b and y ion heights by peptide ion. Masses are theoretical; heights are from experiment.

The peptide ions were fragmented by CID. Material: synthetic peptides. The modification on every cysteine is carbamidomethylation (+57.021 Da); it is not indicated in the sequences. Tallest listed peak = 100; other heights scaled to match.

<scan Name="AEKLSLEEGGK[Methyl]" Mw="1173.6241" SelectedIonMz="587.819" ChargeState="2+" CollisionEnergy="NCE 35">
<mz_array>201.087 218.150 275.171 329.182 386.216 404.214 423.732 442.266 479.248 487.779 529.298 533.257 552.301 642.382 646.341 733.373 771.425 846.457 900.467 957.489 974.552 1014.510</mz_array>
<intensity_array>3 2 7 10 2 12 22 42 11 91 12 14 10 7 18 100 5 78 6 2 12 1</intensity_array>
<label>"b2" "y2" "y3" "b3" "b7++" "y4" "y8++" "b4" "b9++" "y9++" "b5" "y5" "y10++" "b6" "y6" "y7" "b7" "y8" "b8" "b9" "y9" "b10"</label>
</scan>

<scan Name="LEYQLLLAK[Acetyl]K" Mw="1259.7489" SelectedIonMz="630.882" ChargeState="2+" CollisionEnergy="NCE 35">
<mz_array>243.134 317.218 388.255 406.197 501.340 509.818 534.256 574.340 614.424 647.340 727.508 760.424 855.566 873.508 944.545 1018.630 1114.651 1147.672</mz_array>
<intensity_array>30 29 92 12 100 71 19 3 73 31 48 66 34 65 25 93 64 4</intensity_array>
<label>"b2" "y2" "y3" "b3" "y4" "y8++" "b4" "y9++" "y5" "b5" "y6" "b6" "y7" "b7" "b8" "y8" "b9" "y9"</label>
</scan>

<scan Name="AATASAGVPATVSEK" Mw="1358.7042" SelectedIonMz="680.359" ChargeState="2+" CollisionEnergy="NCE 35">
<mz_array>315.166 363.187 366.200 402.198 462.256 473.235 530.257 558.798 563.304 609.322 629.325 731.393 830.462 887.483 898.463 958.520 997.531 1045.552 1116.589 1213.606</mz_array>
<intensity_array>2 8 6 3 2 13 6 2 2 7 40 100 13 63 1 16 5 15 2 1</intensity_array>
<label>"b4" "y3" "y7++" "b5" "y4" "b6" "b7" "y12++" "y5" "y13++" "b8" "y7" "y8" "y9" "b11" "y10" "b12" "y11" "y12" "b14"</label>
</scan>

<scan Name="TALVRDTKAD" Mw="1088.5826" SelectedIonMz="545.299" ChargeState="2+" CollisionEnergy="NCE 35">
<mz_array>173.092 205.082 286.176 333.177 385.245 402.714 434.225 443.261 459.256 478.780 494.775 656.373 705.353 757.420 804.421 885.515 917.505</mz_array>
<intensity_array>8 6 10 4 3 2 45 15 29 100 8 79 14 18 13 26 12</intensity_array>
<label>"b2" "y2" "b3" "y3" "b4" "y7++" "y4" "b8++" "y8++" "b9++" "y9++" "b6" "y6" "b7" "y7" "b8" "y8"</label>
</scan>

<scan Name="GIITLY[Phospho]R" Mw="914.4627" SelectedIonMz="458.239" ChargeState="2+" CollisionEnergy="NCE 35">
<mz_array>171.113 175.119 284.197 316.644 373.186 385.245 418.149 429.728 498.329 531.233 632.280 741.358 745.364</mz_array>
<intensity_array>13 1 33 1 72 17 29 4 10 24 100 2 41</intensity_array>
<label>"b2" "y1" "b3" "y4++" "y5++" "b4" "y2" "y6++" "b5" "y3" "y4" "b6" "y5"</label>
</scan>

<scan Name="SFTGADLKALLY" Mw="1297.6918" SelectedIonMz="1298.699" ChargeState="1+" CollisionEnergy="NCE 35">
<mz_array>579.241 607.381 692.325 720.465 820.420 835.492 891.457 963.551 1004.541 1064.599 1117.625</mz_array>
<intensity_array>3 5 9 7 6 2 30 1 58 2 100</intensity_array>
<label>"b6" "y5" "b7" "y6" "b8" "y7" "b9" "y9" "b10" "y10" "b11"</label>
</scan>

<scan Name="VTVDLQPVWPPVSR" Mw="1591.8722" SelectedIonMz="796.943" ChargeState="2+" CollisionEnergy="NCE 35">
<mz_array>262.151 415.219 458.272 528.303 555.325 656.361 696.885 741.404 753.414 840.473 852.483 937.525 1038.562 1065.584 1135.615 1178.668 1293.695 1331.736 1418.768</mz_array>
<intensity_array>3 2 2 4 100 27 2 17 1 1 10 86 63 13 1 2 2 7 1</intensity_array>
<label>"y2" "b4" "y4" "b5" "y5" "b6" "y12++" "y6" "b7" "y7" "b8" "y8" "b9" "y9" "b10" "y10" "y11" "b12" "b13"</label>
</scan>

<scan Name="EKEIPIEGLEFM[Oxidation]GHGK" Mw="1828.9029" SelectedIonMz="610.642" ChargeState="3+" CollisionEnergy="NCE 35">
<mz_array>204.134 346.663 398.215 411.184 496.237 500.271 505.282 545.250 560.758 569.803 597.324 617.300 665.827 692.318 722.369 786.890 813.895 821.361 842.406 934.445 991.467 1120.509</mz_array>
<intensity_array>1 3 2 3 9 2 2 3 5 1 1 1 100 10 12 37 4 10 3 1 4 2</intensity_array>
<label>"y2" "y6++" "y4" "y7++" "y9++" "b4" "b9++" "y5" "y10++" "b10++" "b5" "y11++" "y12++" "y6" "y13++" "y14++" "b14++" "y7" "b15++" "y8" "y9" "y10"</label>
</scan>